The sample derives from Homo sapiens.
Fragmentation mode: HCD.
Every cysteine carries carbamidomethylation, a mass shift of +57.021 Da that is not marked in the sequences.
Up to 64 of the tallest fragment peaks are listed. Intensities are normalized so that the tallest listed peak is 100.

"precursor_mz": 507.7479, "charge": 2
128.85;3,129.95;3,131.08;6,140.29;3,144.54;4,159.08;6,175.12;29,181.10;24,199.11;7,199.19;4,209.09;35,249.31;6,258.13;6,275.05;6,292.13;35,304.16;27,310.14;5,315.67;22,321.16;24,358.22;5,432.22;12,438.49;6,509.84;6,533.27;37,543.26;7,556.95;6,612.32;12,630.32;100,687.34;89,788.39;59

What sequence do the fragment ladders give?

At charge 2+, a precursor m/z of 507.7479 gives a neutral mass of 1013.481 Da.

y fragments, read from the C-terminus, starting with one water and one proton (19.018):
y1 175.12: +156.10 = R
y2 304.16: +129.04 = E
y3 432.22: +128.06 = Q
y4 533.27: +101.05 = T
y5 630.32: +97.05 = P
y6 687.34: +57.02 = G
y7 788.39: +101.05 = T
Gap between the last y ion and the whole peptide (MH+): 226.10 = a gap consistent with E + P

What the steps support is {226.10}TGPTQER; they leave the rest open.

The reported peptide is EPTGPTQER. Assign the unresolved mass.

Gap 226.10 -> EP (226.095)
The whole peptide comes to 1013.478 Da, against 1013.481 measured.

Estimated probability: 99%
Fragment ions:
131.08  int(TG-CO)
159.08  int(TG)
175.12  y1
199.11  a2
209.09  b2-H2O
258.13  y4-H2O++
304.16  y2
310.14  b3-H2O
315.67  y5++
432.22  y3
533.27  y4
612.32  y5-H2O
630.32  y5
687.34  y6
788.39  y7